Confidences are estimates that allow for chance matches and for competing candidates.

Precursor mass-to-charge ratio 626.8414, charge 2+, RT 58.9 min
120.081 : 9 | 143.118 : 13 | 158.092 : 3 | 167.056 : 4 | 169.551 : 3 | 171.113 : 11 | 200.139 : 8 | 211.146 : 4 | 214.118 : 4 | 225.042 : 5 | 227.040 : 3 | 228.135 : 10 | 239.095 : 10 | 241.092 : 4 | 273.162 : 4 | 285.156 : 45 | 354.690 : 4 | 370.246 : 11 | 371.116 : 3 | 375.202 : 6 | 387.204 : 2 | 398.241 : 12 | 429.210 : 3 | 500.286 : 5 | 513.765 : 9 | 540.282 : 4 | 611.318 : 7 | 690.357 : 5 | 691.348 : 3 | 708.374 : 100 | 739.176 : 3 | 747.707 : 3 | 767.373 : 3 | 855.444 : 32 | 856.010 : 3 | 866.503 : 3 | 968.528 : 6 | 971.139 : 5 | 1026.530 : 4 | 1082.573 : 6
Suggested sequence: AVNLFPAGTNSR(+6.02), very strong
Monoisotopic mass: 1251.6667 Da; Mass error: +1.2 ppm; Intensity explained: 77%; Cleavages seen: 6 of 11; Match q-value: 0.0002; Protein: DnaJ homolog subfamily C member 2 (DNAJC2, Q99543); Location: 465-476; Taxon: Homo sapiens
Marked peaks:
120.081 immonium F
143.118 a2+
171.113 b2+
200.139 internal-NL-CO
214.118 internal-VN
228.135 internal-NL
285.156 b3+
354.690 y7++
370.246 a4+
375.202 internal-NLF
398.241 b4+
540.282 y5+
611.318 y6+
691.348 y7-NH3+
708.374 y7+
855.444 y8+
968.528 y9+
1082.573 y10+

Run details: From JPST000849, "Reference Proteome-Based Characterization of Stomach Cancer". In terms of species, the sample is from Homo sapiens. Experimental condition: strain: MKN-74; material: cells; health: stomach cancer; fraction: fraction 7. Cleavage enzyme: trypsin. The instrument was Q Exactive, and the fragmentation method was HCD.